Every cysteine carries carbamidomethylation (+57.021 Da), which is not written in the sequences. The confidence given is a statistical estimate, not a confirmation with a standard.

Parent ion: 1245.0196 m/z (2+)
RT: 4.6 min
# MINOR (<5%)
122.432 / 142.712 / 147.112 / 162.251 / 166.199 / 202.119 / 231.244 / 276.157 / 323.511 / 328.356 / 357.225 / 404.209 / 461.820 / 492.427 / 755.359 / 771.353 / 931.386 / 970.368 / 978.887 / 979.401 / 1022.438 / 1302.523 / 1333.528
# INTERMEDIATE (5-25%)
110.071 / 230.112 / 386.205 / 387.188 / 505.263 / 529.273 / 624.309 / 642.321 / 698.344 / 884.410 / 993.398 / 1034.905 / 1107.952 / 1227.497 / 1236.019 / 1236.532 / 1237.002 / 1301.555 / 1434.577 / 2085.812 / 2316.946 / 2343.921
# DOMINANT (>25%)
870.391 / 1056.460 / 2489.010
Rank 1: GDLSRPEDADTSGPCCEHTQEK
Confidence: 0.99
Modifications: only the fixed ones | Cleavages seen: 13 of 21 | Stretches of unproven order: G1-D2, L3-R5, P6-E7, A9-D10, T11-G13, P14-C15
Peak labels: y1 147.112; y2 276.157; y3 404.209; y4 505.263; y5 642.321; y6 771.353; y7 931.386; y20 2316.946; b5 529.273; b7 755.359; b8 870.391; b10 1056.460; b13 1301.555; b19 2085.812; y3-H2O 386.205; y3-NH3 387.188; y5-H2O 624.309; b12-NH3 1227.497; b19-NH3++ 1034.905; precursor-H2O++ 1236.019; precursor 2489.010; internal-TQ-CO 202.119; internal-TQ 230.112; internal-LSR 357.225; immonium H 110.071

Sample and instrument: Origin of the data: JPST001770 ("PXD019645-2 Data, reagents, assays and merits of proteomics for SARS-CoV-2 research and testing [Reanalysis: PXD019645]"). Protein digestion was performed with trypsin. Instrument for these spectra: Orbitrap Fusion Lumos.